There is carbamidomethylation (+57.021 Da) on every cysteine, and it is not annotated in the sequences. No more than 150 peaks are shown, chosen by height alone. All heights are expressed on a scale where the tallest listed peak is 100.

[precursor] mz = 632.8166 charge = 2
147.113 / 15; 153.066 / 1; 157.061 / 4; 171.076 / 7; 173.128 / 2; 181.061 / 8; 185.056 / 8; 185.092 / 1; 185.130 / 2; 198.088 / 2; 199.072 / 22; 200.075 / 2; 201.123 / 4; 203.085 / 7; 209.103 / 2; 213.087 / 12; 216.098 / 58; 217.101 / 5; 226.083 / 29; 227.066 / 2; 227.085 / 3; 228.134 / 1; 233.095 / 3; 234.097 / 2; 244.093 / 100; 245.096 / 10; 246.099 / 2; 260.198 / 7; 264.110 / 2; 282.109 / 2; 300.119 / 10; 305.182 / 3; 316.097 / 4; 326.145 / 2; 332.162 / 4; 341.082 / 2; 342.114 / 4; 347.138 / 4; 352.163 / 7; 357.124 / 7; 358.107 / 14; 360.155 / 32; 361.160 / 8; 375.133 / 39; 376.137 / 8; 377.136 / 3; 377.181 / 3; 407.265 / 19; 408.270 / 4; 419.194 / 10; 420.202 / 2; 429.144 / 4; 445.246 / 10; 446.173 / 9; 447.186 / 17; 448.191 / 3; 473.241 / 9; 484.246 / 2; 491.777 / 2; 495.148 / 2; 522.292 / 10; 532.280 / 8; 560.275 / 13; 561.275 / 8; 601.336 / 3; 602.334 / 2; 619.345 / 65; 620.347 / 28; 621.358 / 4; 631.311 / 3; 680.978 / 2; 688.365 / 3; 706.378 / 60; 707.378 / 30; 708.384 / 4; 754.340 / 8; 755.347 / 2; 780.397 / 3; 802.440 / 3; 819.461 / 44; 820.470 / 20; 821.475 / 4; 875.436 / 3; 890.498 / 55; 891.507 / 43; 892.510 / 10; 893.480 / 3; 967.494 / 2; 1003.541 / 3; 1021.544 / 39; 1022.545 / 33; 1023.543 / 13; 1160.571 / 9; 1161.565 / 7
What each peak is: 147.113 y1 +K; 260.198 y2 +I; 407.265 y3 +F; 522.292 y4 +D; 619.345 y5 +P; 706.378 y6 +S; 819.461 y7 +L; 890.498 y8 +A; 1021.544 y9 +M; 244.093 b2 +NE; 375.133 b3 +M; 446.173 b4 +A; 601.336 y5-H2O; 688.365 y6-H2O; 802.440 y7-NH3; 226.083 b2-H2O; 227.066 b2-NH3; 357.124 b3-H2O; 358.107 b3-NH3; 429.144 b4-NH3; 216.098 a2; 347.138 a3; 173.128 internal-LS-CO; 185.092 internal-SP; 185.130 internal-AL; 201.123 internal-LS; 203.085 internal-MA; 213.087 internal-PD; 282.109 internal-SPD-H2O; 300.119 internal-SPD; 360.155 internal-PDF; 447.186 internal-SPDF; 473.241 internal-PDFI; 217.101 a2 isotope; 227.085 b2-H2O isotope; 245.096 b2 isotope; 246.099 b2 2nd isotope; 361.160 internal-PDF isotope; 376.137 b3 isotope; 377.136 b3 2nd isotope; 408.270 y3 isotope; 448.191 internal-SPDF isotope; 602.334 y5-H2O isotope; 620.347 y5 isotope; 707.378 y6 isotope; 708.384 y6 2nd isotope; 820.470 y7 isotope; 821.475 y7 2nd isotope; 891.507 y8 isotope; 892.510 y8 2nd isotope; 1022.545 y9 isotope; 1023.543 y9 2nd isotope
ID: NEMALSPDFIK (99%)
Modified residues: none; Chemical formula: C56H89N13O18S; Theoretical neutral mass: 1263.6169 Da; Error: +1.4 ppm; Cleavages seen: 9 of 10

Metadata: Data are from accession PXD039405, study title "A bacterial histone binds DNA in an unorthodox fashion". Sample conditions: organism: Bdellovibrio bacteriovorus; material: cells; extract: whole cell extract; method: Q Exactive, HCD, 120 min gradient. For digestion, trypsin was used. Fragmentation technique: HCD.